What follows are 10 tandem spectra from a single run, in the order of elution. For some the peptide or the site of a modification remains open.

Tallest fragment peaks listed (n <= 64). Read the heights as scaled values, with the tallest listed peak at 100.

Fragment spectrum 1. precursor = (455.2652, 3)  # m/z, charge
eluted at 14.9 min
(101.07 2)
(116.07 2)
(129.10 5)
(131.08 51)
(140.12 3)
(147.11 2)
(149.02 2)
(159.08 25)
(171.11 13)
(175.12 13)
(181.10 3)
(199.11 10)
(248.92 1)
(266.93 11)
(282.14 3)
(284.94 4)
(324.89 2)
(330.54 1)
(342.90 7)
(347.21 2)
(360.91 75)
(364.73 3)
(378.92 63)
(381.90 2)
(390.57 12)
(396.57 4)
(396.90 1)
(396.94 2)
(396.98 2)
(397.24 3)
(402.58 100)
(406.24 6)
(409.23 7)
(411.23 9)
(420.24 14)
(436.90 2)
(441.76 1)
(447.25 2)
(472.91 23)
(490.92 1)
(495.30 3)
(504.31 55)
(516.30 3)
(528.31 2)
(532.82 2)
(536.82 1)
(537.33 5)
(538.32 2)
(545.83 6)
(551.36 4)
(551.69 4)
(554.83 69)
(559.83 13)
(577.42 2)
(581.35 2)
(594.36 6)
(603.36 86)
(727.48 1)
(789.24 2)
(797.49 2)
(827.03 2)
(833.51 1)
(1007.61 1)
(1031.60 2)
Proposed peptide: SAPTTGGVK[Dimethyl]KPHR
P(correct): 0.80
Peaks accounted for: 131.08 [a2]; 159.08 [b2]; 171.11 [PT-CO internal]; 175.12 [y1]; 181.10 [PT-H2O internal]; 199.11 [PT internal]; 402.58 [y11+++]; 409.23 [y3]; 495.30 [y9-H2O++]; 504.31 [y9++]; 537.33 [y4]; 545.83 [y10-H2O++]; 554.83 [y10++]; 594.36 [y11-H2O++]; 603.36 [y11++]; 1007.61 [y9]

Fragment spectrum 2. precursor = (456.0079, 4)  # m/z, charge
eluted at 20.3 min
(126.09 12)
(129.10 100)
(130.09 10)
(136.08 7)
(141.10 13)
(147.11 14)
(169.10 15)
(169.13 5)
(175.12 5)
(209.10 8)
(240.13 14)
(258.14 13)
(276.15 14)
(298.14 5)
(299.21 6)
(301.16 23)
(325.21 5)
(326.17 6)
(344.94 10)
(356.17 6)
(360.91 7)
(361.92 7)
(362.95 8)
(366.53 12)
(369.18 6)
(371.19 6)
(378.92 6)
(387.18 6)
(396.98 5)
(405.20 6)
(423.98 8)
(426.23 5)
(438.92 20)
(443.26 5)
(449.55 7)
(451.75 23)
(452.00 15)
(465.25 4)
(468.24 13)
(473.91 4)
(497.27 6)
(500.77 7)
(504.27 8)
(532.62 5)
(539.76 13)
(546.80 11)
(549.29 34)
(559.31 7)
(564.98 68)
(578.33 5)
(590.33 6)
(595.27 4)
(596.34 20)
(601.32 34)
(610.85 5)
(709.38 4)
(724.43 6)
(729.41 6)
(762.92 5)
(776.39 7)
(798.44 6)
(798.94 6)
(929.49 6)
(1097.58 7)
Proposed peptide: KPAEK[Acetyl]KPAAEKPVEEK
P(correct): 0.85
Monoisotopic mass: 1820.0044 Da | Bonds covered: 14 of 15 | Species: Arabidopsis thaliana
Peaks accounted for: 126.09 [imm. K(ac)-NH3]; 129.10 [y1-H2O]; 130.09 [y1-NH3]; 141.10 [PA-CO internal]; 147.11 [y1]; 169.10 [PA internal]; 240.13 [PAA internal]; 258.14 [y2-H2O]; 276.15 [y2]; 298.14 [PAE internal]; 299.21 [K[Acetyl]K internal]; 301.16 [y5++]; 326.17 [PVE internal]; 366.53 [y10+++]; 369.18 [PAAE internal]; 371.19 [AEK[Acetyl] internal]; 387.18 [y3-H2O]; 405.20 [y3]; 423.98 [y15++++]; 426.23 [b4]; 451.75 [precursor-NH3++++]; 452.00 [precursor-NH3++++ M+1]; 465.25 [y8++]; 468.24 [PAEK[Acetyl] internal]; 497.27 [PAAEK internal]; 500.77 [y9++]; 504.27 [y4]; 532.62 [y14+++]; 546.80 [b10++]; 549.29 [y10++]; 564.98 [y15+++]; 578.33 [b5-H2O]; 596.34 [b5]; 601.32 [y5]; 610.85 [b11++]; 724.43 [b6]; 729.41 [y6]; 762.92 [y13++]; 798.44 [y14++]; 798.94 [y14++ M+1]; 929.49 [y8]; 1097.58 [y10]

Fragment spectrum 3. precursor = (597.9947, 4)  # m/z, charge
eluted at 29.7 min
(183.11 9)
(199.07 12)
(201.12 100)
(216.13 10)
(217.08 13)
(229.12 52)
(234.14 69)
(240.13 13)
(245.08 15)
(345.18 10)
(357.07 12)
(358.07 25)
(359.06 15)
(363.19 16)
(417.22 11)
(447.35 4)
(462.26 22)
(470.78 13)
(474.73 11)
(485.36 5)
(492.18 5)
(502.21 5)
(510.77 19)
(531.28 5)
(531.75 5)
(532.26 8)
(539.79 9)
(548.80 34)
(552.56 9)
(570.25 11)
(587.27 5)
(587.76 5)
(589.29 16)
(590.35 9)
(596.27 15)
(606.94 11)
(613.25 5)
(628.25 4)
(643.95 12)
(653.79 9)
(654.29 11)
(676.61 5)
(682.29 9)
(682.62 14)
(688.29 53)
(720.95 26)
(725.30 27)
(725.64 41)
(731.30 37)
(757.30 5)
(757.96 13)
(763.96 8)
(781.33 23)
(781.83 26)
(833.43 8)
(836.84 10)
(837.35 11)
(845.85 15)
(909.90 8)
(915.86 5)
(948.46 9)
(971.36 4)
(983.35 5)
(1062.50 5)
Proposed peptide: VEDEKEGS[Phospho]EDENDNEKVESK
P(correct): 0.95
Monoisotopic mass: 2387.9490 Da | Bonds covered: 11 of 19
Peaks accounted for: 199.07 [ES-H2O internal]; 201.12 [a2]; 216.13 [y2-H2O]; 217.08 [ES internal]; 229.12 [b2]; 234.14 [y2]; 245.08 [ED internal]; 345.18 [y3-H2O]; 363.19 [y3]; 417.22 [y7++]; 462.26 [y4]; 474.73 [y8++]; 502.21 [EDEK internal]; 531.75 [y9++]; 587.27 [y10-H2O++]; 587.76 [y10-NH3++]; 590.35 [y5]; 596.27 [y10++]; 653.79 [y11++]; 654.29 [y11++ M+1]; 720.95 [y18+++]; 763.96 [y19+++]; 781.33 [y14-H3PO4++]; 781.83 [y14-H3PO4++ M+1]; 833.43 [y7]; 845.85 [y15-H3PO4++]; 909.90 [y16-H3PO4++]; 948.46 [y8]; 1062.50 [y9]

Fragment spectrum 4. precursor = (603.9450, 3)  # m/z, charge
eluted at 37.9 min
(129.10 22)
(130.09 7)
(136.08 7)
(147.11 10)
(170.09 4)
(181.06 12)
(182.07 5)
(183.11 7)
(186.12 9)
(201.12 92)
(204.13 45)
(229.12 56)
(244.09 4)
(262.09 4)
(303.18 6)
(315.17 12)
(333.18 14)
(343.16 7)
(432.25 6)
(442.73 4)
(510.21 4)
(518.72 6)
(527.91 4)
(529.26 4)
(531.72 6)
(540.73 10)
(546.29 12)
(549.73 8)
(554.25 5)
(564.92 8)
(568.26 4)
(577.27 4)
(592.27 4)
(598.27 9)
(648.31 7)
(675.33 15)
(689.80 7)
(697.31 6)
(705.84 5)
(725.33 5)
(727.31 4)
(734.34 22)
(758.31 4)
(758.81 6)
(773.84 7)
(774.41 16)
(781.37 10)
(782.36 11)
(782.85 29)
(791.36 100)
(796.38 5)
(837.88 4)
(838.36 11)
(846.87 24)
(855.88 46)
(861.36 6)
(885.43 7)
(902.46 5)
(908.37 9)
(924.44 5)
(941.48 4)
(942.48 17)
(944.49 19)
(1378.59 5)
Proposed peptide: no reliable match

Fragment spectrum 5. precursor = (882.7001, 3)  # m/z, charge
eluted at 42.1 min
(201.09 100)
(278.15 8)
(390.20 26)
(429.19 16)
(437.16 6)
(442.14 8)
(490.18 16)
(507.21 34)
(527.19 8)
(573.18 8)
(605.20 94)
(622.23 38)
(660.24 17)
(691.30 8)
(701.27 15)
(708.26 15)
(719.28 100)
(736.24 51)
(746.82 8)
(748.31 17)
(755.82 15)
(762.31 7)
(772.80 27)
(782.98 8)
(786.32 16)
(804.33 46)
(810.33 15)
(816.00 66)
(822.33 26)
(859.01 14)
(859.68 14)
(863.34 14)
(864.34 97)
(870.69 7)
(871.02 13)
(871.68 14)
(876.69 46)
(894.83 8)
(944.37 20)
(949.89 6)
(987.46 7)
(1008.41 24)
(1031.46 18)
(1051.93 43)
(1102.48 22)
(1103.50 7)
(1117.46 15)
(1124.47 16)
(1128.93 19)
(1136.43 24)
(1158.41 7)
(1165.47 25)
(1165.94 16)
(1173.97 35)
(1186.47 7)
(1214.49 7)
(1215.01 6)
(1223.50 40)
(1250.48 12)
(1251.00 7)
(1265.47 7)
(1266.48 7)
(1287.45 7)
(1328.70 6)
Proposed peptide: AEVDESKVEDEKEGSEDENDNEK plus a sodium ion in place of a proton (+21.982 Da), site not determined
P(correct): 0.90
Peaks accounted for: 201.09 [b2]; 390.20 [y3]; 691.30 [b12++]; 746.82 [b13-H2O++]; 748.31 [y6]; 755.82 [b13++]; 772.80 [y13++]; 782.98 [y20+++]; 816.00 [y21+++]; 859.01 [y22+++]; 863.34 [y7]; 876.69 [precursor-H2O+++]; 894.83 [y15++]; 944.37 [y16++]; 949.89 [b17++]; 987.46 [b9]; 1008.41 [y17++]; 1051.93 [y18++]; 1102.48 [b10]; 1128.93 [b20++]; 1136.43 [y10]; 1165.47 [y20-NH3++]; 1173.97 [y20++]; 1214.49 [y21-H2O++]; 1223.50 [y21++]; 1250.48 [b22++]; 1265.47 [y11]; 1266.48 [y11 M+1]

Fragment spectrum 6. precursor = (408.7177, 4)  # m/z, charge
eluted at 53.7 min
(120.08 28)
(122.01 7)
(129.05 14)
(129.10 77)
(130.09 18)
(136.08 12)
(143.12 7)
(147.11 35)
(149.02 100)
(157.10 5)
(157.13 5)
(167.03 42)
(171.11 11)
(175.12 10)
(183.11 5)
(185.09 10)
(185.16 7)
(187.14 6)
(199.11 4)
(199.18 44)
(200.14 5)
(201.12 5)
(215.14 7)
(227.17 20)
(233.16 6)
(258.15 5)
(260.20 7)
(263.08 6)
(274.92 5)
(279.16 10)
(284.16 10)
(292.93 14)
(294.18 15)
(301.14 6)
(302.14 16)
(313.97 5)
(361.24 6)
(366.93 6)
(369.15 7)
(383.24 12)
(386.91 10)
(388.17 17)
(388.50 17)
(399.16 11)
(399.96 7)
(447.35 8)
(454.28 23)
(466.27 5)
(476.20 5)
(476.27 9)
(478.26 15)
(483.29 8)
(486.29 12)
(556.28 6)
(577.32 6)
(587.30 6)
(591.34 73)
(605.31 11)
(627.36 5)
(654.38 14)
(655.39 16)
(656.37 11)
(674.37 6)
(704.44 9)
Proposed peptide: KAP[+15.9949]AVKPTC[+45.9877]PTDTLK
P(correct): 0.35
Peaks accounted for: 129.10 [y1-H2O]; 130.09 [y1-NH3]; 147.11 [y1]; 157.10 [b3++]; 183.11 [b2-NH3]; 200.14 [b2]; 260.20 [y2]; 361.24 [y3]; 466.27 [b5-NH3]; 476.27 [y4]; 483.29 [b5]; 577.32 [y5]; 674.37 [y6]

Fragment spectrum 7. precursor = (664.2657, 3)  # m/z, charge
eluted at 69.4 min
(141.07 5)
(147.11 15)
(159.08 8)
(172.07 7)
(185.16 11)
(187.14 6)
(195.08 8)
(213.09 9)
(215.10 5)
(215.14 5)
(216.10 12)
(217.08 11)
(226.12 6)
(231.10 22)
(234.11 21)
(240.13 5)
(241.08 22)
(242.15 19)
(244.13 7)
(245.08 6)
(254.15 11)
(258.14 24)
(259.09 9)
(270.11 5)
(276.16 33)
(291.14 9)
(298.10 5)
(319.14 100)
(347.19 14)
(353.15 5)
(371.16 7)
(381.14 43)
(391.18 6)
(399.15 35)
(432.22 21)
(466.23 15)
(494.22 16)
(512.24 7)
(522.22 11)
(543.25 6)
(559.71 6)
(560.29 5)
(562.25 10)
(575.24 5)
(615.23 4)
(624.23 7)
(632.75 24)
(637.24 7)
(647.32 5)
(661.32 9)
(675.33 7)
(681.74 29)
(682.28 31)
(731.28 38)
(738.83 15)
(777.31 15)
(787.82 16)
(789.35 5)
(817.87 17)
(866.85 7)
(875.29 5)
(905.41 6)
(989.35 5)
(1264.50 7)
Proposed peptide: EEGTLVDEDKGT[Phospho]DMDEK
P(correct): 0.95
Monoisotopic mass: 1989.7762 Da | Bonds covered: 11 of 16
Peaks accounted for: 141.07 [GT-H2O internal]; 147.11 [y1]; 159.08 [GT internal]; 187.14 [TL-CO internal]; 215.10 [VD internal]; 215.14 [TL internal]; 217.08 [DE-CO internal]; 231.10 [a2]; 241.08 [b2-H2O]; 244.13 [DK internal]; 245.08 [DE internal]; 258.14 [y2-H2O]; 259.09 [b2]; 276.16 [y2]; 298.10 [b3-H2O]; 391.18 [y3]; 399.15 [b4-H2O]; 512.24 [b5-H2O]; 522.22 [y4]; 559.71 [y9++]; 575.24 [y10-H3PO4++]; 615.23 [y10-H2O++]; 624.23 [y10++]; 632.75 [y11-H3PO4++]; 681.74 [y11++]; 682.28 [y12-H3PO4++]; 731.28 [y12++]; 738.83 [y13-H3PO4++]; 777.31 [y7-H3PO4]; 787.82 [y13++]; 789.35 [y14-H3PO4++]; 817.87 [y15-H3PO4++]; 866.85 [y15++]; 875.29 [y7]; 905.41 [y8-H3PO4]; 1264.50 [y11-H3PO4]

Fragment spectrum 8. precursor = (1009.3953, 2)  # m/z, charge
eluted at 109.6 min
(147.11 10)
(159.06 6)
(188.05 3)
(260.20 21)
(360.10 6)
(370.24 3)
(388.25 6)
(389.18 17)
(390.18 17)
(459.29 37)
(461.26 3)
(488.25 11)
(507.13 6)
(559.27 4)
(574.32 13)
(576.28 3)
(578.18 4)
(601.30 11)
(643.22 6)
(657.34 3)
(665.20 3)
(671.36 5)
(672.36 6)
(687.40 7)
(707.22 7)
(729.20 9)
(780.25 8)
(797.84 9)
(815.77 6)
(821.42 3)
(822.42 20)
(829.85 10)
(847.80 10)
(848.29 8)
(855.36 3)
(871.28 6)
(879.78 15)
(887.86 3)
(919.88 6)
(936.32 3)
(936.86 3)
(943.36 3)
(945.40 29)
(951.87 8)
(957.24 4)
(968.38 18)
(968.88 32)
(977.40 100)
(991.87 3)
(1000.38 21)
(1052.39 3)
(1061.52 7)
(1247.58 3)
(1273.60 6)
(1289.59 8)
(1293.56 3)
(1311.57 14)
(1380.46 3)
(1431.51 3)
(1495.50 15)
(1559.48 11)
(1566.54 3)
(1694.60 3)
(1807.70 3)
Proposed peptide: DEDM[Oxidation]AEPDNMEIDAQIK plus a potassium ion in place of a proton (+37.956 Da), site not determined
P(correct): 0.90
Peaks accounted for: 147.11 [y1]; 260.20 [y2]; 360.10 [b3]; 370.24 [y3-H2O]; 388.25 [y3]; 459.29 [y4]; 507.13 [b4]; 574.32 [y5]; 578.18 [b5]; 643.22 [b6-CH4SO]; 687.40 [y6]; 707.22 [b6]; 797.84 [y14-CH4SO++]; 829.85 [y14++]; 919.88 [y16-CH4SO++]; 943.36 [y16-NH3++]; 951.87 [y16++]; 957.24 [b8]; 1000.38 [precursor-H2O++]; 1061.52 [y9]; 1293.56 [y11-H2O]; 1311.57 [y11]; 1380.46 [b12-CH4SO]; 1495.50 [b13-CH4SO]; 1559.48 [b13]

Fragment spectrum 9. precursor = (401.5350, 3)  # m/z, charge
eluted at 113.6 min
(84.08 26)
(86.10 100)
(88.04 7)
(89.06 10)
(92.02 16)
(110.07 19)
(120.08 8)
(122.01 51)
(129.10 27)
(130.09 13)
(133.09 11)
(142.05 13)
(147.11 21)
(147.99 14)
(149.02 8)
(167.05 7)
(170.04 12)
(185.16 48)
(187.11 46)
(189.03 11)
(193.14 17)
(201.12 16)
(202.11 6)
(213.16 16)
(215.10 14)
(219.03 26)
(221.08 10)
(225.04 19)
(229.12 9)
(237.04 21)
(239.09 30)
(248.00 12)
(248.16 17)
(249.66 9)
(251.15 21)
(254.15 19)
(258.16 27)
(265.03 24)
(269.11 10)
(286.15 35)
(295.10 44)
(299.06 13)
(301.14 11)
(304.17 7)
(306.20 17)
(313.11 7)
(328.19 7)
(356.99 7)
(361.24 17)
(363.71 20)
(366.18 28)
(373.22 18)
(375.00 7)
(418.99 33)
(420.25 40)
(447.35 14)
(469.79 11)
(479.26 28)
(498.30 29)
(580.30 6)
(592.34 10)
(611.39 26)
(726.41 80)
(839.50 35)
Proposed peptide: C[+45.9877]DVLDIHITK
P(correct): 0.90
Peaks accounted for: 84.08 [imm. K-NH3]; 86.10 [imm. L/I]; 88.04 [imm. D]; 110.07 [imm. H]; 122.01 [a1]; 129.10 [y1-H2O]; 130.09 [y1-NH3]; 147.11 [y1]; 185.16 [VL-CO internal]; 187.11 [DV-CO internal]; 201.12 [LD-CO internal]; 213.16 [VL internal]; 215.10 [DV internal]; 229.12 [LD internal]; 237.04 [a2]; 248.16 [y2]; 249.66 [y4++]; 251.15 [IH internal]; 265.03 [b2]; 306.20 [y5++]; 328.19 [DVL internal]; 361.24 [y3]; 363.71 [y6++]; 366.18 [DIH internal]; 420.25 [y7++]; 469.79 [y8++]; 479.26 [LDIH internal]; 498.30 [y4]; 611.39 [y5]; 726.41 [y6]; 839.50 [y7]

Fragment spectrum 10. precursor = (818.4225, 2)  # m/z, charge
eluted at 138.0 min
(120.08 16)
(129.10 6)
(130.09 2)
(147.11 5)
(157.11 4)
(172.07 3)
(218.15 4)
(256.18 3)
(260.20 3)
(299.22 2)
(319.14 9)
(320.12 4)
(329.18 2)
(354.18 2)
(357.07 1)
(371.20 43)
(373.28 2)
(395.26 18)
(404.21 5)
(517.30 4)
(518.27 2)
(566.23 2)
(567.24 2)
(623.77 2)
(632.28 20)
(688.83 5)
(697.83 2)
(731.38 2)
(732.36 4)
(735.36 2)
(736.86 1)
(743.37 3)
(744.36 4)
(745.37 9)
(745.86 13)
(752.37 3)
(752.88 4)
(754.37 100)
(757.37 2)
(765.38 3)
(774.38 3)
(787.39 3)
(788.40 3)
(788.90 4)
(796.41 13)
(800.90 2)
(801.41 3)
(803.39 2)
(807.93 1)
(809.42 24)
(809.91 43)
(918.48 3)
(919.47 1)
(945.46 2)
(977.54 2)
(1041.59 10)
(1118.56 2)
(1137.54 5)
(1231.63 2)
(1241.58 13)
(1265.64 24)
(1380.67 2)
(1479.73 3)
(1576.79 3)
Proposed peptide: RVDFSTATFTDILK, carrying a sodium ion in place of a proton (+21.982 Da) at an undetermined site
P(correct): 0.90
Peaks accounted for: 120.08 [imm. F]; 129.10 [y1-H2O]; 130.09 [y1-NH3]; 147.11 [y1]; 256.18 [b2]; 260.20 [y2]; 354.18 [b3-NH3]; 371.20 [b3]; 373.28 [y3]; 518.27 [b4]; 623.77 [b11-NH3++]; 632.28 [b11++]; 688.83 [b12++]; 736.86 [b13-NH3++]; 745.37 [b13++]; 745.86 [b13++ M+1]; 809.42 [precursor-H2O++]; 809.91 [precursor-NH3++]; 1118.56 [y10]; 1265.64 [y11]; 1380.67 [y12]; 1479.73 [y13]

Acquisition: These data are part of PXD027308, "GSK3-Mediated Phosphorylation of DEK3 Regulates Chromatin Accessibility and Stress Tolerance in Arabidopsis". The biological material was derived from Arabidopsis thaliana. Recorded for this sample: material: seedling nuclei; time: 10 days old; genotype: DEK3 T313A-GFP (phospho-null); treatment: GFP immunoprecipitation; extract: anti-GFP pull-down of cross-linked nuclear extract. Protein digestion was performed with trypsin. Fragmentation by HCD; spectra measured on Q Exactive.